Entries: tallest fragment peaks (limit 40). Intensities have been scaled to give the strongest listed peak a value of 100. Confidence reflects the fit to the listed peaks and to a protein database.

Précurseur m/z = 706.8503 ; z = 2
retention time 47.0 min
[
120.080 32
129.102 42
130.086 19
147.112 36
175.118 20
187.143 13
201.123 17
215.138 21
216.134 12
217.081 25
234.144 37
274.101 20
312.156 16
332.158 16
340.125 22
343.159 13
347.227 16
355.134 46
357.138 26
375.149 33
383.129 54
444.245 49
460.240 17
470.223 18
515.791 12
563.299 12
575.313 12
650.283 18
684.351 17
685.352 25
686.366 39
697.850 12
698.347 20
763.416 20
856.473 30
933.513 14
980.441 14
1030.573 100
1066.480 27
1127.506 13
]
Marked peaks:
* 129.102 = y1-H2O
* 130.086 = y1-NH3
* 147.112 = y1
* 187.143 = IT-CO internal
* 201.123 = IS internal
* 215.138 = IT internal
* 216.134 = y2-H2O
* 217.081 = TD internal
* 234.144 = y2
* 347.227 = y3
* 355.134 = a3
* 383.129 = b3
* 444.245 = y4-H2O
* 515.791 = y10²⁺
* 563.299 = y5
* 575.313 = y11-H2O²⁺
* 650.283 = b6
* 697.850 = precursor-H2O²⁺
* 763.416 = y7
* 933.513 = y9
* 1030.573 = y10
* 1066.480 = b10
Candidate sequences:
1. [Carbamyl]-SDHPGISITDLSK (very strong, 99%)
Monoisotopic mass: 1411.6943 Da; Mass error: -5.9 ppm; Explained intensity: 61%; Backbone bonds with an ion: 7 of 12; Protein match: FACT complex subunit SSRP1 (SSRP1, Q08945); Organism: Homo sapiens; Residues whose order the peaks leave open: S1-H3, G5-I6, S7-I8, T9-D10

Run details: Source organism: Homo sapiens. Conditions of this sample: run type: fraction series; strain: HEK293; material: cells; dose: 1 mg peptide; fraction: 01. Digested with trypsin. Fragmentation used: HCD.